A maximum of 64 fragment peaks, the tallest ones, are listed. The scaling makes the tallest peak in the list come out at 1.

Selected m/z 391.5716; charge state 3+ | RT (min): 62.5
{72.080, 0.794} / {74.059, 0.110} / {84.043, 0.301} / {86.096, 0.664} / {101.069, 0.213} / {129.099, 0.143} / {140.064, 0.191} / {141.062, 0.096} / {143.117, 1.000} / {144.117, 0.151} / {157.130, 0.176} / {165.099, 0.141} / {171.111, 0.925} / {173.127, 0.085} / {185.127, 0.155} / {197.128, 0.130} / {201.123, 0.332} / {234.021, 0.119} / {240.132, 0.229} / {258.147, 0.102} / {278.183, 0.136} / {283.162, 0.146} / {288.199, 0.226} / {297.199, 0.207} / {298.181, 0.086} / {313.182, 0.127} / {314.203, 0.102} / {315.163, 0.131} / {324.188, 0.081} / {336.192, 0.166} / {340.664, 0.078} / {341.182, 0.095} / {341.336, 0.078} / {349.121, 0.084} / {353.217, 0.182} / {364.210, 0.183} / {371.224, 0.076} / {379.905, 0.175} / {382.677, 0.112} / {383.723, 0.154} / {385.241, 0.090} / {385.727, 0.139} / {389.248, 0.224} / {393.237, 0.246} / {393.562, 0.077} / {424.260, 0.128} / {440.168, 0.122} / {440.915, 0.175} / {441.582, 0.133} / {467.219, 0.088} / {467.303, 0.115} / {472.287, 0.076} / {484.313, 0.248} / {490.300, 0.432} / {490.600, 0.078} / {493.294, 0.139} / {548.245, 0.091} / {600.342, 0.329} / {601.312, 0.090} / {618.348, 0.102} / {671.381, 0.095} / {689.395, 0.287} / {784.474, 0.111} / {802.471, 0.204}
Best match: AVSLLAQTTLR - near certain
PTMs: none; Molecular formula: C51H93N15O16; Calculated monoisotopic mass: 1171.6925 Da; Mass error: +0.4 ppm; Explained intensity: 67%; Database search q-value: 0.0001; Organism: Haloferax mediterranei; Neutral mass: 1171.693 Da; Order not shown by the fragments: A1-V2, L10-R11
Peak labels:
y2	288.20
y3	389.25
y4	490.30
y5	618.35
y6	689.40
y7	802.47
b2	171.11
b3	258.15
b4	371.22
b5	484.31
y4-H2O	472.29
y5-H2O	600.34
y6-H2O	671.38
y6-H2O++	336.19
y7-H2O	784.47
y7-NH3++	393.24
y9-NH3++	493.29
b3-H2O	240.13
b4-H2O	353.22
a2	143.12
internal SL-CO	173.13
internal LA	185.13
internal SL	201.12
internal LAQ	313.18
internal SLL	314.20
internal SLLA	385.24
Imm-V	72.08
Imm-T	74.06
Imm-Q-NH3	84.04
Imm-L/I	86.10
Imm-Q	101.07

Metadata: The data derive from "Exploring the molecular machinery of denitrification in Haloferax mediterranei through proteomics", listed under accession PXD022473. The sample was prepared from Haloferax mediterranei ATCC 33500. Experimental condition: strain: R-4 (ATCC 33500); material: membrane fraction (detergent micelles); genotype: wild type; treatment: anaerobic with 50 mM nitrate (denitrifying); time: 6 days anaerobic incubation; medium: 20% salt water with 0.5% yeast extract; extract: Triton X-100 solubilised membrane proteins; method: reversed-phase peptide LC, positive ESI QTOF, Auto MS/MS. The proteins underwent trypsin digestion. Fragmentation method: CID.